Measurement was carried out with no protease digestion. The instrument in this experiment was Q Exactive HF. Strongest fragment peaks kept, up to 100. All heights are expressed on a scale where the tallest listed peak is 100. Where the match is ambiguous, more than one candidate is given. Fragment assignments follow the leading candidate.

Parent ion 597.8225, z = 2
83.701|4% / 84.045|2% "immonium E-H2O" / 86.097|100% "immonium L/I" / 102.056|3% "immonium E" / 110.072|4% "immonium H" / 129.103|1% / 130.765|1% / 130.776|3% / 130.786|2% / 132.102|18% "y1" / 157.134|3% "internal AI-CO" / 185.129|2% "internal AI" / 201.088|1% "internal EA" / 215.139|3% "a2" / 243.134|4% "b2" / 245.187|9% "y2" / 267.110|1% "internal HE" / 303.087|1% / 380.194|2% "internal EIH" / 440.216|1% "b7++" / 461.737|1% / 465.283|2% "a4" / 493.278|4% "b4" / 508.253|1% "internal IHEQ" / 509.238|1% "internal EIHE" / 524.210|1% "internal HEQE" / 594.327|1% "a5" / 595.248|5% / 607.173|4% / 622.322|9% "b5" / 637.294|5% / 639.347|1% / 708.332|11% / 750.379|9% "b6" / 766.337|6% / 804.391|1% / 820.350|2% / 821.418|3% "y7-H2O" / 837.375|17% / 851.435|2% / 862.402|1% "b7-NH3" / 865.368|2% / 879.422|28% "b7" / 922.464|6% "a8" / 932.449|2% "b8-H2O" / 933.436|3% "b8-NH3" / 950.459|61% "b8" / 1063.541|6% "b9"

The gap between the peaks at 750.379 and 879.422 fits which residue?
gap=129.043; residue=glutamate (E); residue mass=129.043

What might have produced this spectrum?
IEIHEQEAIL, probability 0.99